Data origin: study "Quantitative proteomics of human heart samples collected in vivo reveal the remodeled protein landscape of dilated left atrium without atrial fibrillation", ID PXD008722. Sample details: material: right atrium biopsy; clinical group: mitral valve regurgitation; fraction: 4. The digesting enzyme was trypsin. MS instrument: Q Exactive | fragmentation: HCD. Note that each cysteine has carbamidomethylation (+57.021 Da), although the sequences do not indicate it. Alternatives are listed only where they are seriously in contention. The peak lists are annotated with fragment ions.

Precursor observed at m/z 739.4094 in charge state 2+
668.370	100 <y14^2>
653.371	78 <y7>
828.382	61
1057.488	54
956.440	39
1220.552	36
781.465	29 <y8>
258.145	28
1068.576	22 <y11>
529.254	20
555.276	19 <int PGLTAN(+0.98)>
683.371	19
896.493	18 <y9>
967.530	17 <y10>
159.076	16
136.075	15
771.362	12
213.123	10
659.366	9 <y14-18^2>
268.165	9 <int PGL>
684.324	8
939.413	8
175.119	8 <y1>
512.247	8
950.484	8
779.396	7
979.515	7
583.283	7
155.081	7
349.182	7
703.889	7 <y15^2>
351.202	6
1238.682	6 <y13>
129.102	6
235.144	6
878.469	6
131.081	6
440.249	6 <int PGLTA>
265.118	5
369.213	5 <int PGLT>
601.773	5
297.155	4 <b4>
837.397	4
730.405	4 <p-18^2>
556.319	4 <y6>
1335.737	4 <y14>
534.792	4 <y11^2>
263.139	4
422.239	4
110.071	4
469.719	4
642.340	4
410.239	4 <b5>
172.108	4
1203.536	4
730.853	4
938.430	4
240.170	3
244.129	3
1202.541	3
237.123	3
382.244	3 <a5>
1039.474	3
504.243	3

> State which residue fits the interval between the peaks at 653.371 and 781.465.
The match is lysine (K): gap 128.094, residue mass 128.095.

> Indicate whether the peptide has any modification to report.
Affirmative: deamidation on N8.

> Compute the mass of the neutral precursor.
Evaluating 2 × (m/z − 1.00728) gives 1476.804 Da.

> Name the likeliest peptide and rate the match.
{"AAPGLTAN(+0.98)KPPAAAAR": "99%"}

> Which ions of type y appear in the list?
y1, y6, y7, y8, y9, y10, y11, y13, y14 and y15.

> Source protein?
Obscurin (OBSCN, Q5VST9), residues 699 to 714.

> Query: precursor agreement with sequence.
-0.4 ppm, based on a calculated m/z of 739.4097.

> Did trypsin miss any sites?
No missed cleavages.